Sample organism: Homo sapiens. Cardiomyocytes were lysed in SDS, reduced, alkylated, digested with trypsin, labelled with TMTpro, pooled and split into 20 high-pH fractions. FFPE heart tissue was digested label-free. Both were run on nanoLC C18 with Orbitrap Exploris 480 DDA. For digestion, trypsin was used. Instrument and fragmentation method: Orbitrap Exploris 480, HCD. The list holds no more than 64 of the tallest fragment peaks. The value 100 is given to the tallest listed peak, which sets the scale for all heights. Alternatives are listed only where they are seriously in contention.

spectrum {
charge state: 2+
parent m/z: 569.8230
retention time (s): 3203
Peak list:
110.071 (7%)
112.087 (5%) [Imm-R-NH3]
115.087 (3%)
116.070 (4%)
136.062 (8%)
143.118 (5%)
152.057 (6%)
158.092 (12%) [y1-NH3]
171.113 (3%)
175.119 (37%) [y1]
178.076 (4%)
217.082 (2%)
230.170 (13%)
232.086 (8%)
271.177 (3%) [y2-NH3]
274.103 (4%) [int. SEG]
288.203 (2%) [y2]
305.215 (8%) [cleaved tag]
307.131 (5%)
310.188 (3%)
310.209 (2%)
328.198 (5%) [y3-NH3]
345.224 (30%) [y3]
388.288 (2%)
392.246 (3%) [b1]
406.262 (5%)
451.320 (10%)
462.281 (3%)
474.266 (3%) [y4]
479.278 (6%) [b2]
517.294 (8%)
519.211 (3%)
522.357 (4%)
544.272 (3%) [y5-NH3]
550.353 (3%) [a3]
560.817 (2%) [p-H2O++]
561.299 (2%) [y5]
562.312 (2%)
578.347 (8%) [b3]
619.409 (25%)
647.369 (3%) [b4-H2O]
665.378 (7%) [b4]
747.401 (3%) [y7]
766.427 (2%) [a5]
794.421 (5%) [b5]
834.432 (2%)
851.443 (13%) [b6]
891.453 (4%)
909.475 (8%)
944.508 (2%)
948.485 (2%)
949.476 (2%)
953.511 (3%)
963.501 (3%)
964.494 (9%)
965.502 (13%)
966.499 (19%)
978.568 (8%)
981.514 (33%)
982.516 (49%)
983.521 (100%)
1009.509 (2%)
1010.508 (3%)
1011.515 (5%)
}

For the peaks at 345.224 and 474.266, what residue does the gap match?
Between the peaks lies a gap of 129.042, matching glutamate (E), for which the residue mass is 129.043.

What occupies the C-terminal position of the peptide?
R = arginine.

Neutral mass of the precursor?
From (m/z − 1.00728) × 2 we get 1137.631 Da.

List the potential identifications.
(+304.21)-SSVSEGIR (prob. 99%)